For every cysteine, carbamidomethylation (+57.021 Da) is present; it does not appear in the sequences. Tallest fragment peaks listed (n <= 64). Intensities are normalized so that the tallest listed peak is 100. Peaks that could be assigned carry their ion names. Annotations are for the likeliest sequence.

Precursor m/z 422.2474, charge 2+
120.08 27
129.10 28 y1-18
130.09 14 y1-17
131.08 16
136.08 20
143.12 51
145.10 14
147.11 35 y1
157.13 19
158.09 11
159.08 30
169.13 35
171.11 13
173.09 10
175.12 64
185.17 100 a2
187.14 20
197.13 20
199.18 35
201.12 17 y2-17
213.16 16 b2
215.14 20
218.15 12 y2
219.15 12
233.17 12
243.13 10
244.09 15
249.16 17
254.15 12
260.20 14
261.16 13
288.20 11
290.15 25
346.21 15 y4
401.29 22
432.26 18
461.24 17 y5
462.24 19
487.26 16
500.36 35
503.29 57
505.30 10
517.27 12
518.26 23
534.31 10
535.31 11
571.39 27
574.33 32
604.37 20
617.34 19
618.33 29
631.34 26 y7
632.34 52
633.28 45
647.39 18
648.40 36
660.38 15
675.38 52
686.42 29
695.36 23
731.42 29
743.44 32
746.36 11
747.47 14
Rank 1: LVGLDGAAK
Confidence: good
Modified residues: none
Theoretical neutral mass: 842.4862 Da
Intensity explained: 18%
Bond coverage: 5 of 8
Precursor neutral mass: 842.480 Da
Looks chimeric with: GITAASLGR (2+, m/z 423.25): 171.11 b2, 175.12 y1, 432.26 y4, 503.29 y5, 574.33 y6, 675.38 y7

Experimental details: Sampled organism(s): Moorella thermoacetica ATCC 39073. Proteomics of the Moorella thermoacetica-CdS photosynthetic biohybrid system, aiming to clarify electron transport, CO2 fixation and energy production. Sample details: strain: ATCC 39073. Digestion enzyme: trypsin. Fragmentation was carried out by HCD, with Orbitrap Fusion Lumos as the instrument.